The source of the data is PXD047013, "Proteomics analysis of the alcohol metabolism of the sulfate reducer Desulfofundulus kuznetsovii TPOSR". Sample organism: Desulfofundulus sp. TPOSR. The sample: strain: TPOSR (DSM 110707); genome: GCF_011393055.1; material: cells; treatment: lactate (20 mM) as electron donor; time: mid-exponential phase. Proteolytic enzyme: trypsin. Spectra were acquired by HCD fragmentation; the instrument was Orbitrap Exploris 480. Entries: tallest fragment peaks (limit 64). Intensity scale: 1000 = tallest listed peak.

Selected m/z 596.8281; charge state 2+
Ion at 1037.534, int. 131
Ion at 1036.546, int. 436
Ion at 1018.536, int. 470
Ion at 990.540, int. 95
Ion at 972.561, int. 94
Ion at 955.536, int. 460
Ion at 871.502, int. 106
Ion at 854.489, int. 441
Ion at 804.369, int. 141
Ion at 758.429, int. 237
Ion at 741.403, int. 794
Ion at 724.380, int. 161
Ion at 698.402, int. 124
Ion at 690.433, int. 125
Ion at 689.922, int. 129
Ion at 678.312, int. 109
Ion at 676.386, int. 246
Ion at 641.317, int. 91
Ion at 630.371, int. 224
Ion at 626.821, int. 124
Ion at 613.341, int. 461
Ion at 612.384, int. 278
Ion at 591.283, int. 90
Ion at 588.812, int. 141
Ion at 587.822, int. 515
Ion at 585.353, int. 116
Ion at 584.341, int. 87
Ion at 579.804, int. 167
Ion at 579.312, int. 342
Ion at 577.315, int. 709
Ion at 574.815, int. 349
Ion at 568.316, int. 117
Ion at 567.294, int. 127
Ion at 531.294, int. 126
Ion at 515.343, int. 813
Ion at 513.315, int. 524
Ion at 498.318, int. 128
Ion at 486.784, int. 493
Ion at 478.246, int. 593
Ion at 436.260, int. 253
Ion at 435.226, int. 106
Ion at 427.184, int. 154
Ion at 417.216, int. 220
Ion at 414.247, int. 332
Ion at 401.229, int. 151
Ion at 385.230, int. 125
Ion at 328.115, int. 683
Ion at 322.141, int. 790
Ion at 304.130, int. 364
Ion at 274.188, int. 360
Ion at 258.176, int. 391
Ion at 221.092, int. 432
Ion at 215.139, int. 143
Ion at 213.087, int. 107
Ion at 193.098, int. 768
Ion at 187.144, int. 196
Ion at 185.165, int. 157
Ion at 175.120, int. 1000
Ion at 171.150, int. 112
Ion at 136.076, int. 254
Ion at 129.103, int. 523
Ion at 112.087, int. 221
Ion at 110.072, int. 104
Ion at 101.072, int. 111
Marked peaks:
  175.120 y1 +R
  515.343 y4 +LAR
  630.371 y5 +D
  758.429 y6 +Q
  436.260 y7++ +L
  972.561 y8 +T
  486.784 y8++
  568.316 y9++ +Y
  221.092 b2 +GY
  322.141 b3 +T
  435.226 b4 +L
  678.312 b6 +QD
  1018.536 b9 +LAR
  385.230 y3-NH3
  498.318 y4-NH3
  613.341 y5-NH3
  741.403 y6-NH3
  854.489 y7-NH3
  955.536 y8-NH3
  304.130 b3-H2O
  417.216 b4-H2O
  193.098 a2
  990.540 a9
  587.822 p-H2O++
  187.144 int(TL-CO)
  215.139 int(TL)
  101.072 immonium Q
  112.087 immonium R-NH3
  136.076 immonium Y
Plausible peptides:
1) GYTLQDLARR (almost certain)
Error: +4.7 ppm
Matched intensity: 55%
Backbone bonds with an ion: 7 of 9
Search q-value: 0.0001
Measured neutral mass: 1191.642 Da